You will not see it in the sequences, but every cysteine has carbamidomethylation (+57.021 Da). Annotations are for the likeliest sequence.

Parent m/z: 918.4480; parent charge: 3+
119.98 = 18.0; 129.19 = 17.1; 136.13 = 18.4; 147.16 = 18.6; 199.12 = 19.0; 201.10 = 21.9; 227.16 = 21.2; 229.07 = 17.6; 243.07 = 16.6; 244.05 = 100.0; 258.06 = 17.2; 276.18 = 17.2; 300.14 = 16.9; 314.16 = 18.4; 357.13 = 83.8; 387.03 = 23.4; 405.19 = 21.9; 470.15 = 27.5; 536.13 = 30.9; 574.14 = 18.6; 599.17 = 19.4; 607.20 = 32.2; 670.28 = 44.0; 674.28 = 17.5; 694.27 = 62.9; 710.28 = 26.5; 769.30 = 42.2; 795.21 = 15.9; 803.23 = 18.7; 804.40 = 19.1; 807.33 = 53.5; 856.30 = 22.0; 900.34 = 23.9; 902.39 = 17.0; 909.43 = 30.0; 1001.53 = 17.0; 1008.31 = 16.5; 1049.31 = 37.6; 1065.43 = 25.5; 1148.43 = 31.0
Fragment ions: 147.16 (y1), 276.18 (y2), 405.19 (y3), 536.13 (y4), 607.20 (y5), 694.27 (y6), 807.33 (y7), 1049.31 (y9), 1148.43 (y10), 244.05 (b2), 357.13 (b3), 470.15 (b4), 599.17 (b5), 300.14 (b5^2), 670.28 (b6), 769.30 (b7), 856.30 (b8), 803.23 (b15^2), 258.06 (y2-H2O), 387.03 (y3-H2O), 902.39 (y8-H2O), 909.43 (b9-H2O), 1065.43 (b20-H2O^2 or b20-NH3^2)
Peptide call: DQIIEAVSAMSVM[Oxidation]DVVELISAMEEK
Conf.: low
Lower-ranked matches: DQIIEAVSAM[Oxidation]SVMDVVELISAMEEK (very low)
Positional isomers that this scan does not fully resolve.
Measured neutral mass: 2752.322 Da

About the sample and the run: The specimen is from Salmonella phage SPN3US. Proteins were digested with trypsin. The instrument in this experiment was Orbitrap Fusion Lumos. Low-resolution MS/MS; allow 0.5 m/z on fragment masses.